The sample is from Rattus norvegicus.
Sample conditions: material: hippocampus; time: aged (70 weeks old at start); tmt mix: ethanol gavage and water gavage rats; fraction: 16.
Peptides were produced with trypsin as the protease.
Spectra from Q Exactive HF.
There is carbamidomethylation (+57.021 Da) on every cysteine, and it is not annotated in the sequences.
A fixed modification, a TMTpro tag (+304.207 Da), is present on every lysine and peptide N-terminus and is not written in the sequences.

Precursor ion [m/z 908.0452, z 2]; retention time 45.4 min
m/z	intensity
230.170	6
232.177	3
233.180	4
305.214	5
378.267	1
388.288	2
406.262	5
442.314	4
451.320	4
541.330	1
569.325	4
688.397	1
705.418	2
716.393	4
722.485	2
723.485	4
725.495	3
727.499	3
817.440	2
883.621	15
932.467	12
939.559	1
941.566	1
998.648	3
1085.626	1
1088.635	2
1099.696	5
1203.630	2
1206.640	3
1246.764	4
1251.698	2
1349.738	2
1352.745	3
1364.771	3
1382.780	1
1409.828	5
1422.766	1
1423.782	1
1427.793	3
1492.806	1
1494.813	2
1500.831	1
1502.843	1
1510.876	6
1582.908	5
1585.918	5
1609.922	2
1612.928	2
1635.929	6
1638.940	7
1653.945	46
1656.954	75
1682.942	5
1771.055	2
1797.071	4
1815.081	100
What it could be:
1) TYFTDKK | confident
Mods: only the fixed ones
Formula: C66[13C]21H138N12[15N]6O22
Theoretical neutral mass: 1814.0760 Da
Mass error: -0.1 ppm
Backbone bonds with an ion: 6 of 6
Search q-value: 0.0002
Neutral mass: 1814.076 Da
Order not fixed by the main ion series: none
Labelled peaks:
230.170	6	?
232.177	3	?
233.180	4	?
305.214	5	cleaved tag
378.267	1	a1
388.288	2	?
406.262	5	b1
442.314	4	?
451.320	4	y1
541.330	1	a2
569.325	4	b2
688.397	1	a3
705.418	2	y6²⁺
716.393	4	b3
722.485	2	?
723.485	4	?
725.495	3	?
727.499	3	?
817.440	2	b4
883.621	15	y2
932.467	12	b5
939.559	1	?
941.566	1	?
998.648	3	y3
1085.626	1	?
1088.635	2	?
1099.696	5	y4
1203.630	2	?
1206.640	3	?
1246.764	4	y5
1251.698	2	?
1349.738	2	?
1352.745	3	?
1364.771	3	b6
1382.780	1	?
1409.828	5	y6
1422.766	1	?
1423.782	1	?
1427.793	3	?
1492.806	1	?
1494.813	2	?
1500.831	1	?
1502.843	1	?
1510.876	6	?
1582.908	5	?
1585.918	5	?
1609.922	2	?
1612.928	2	?
1635.929	6	?
1638.940	7	?
1653.945	46	?
1656.954	75	?
1682.942	5	?
1771.055	2	?
1797.071	4	?
1815.081	100	precursor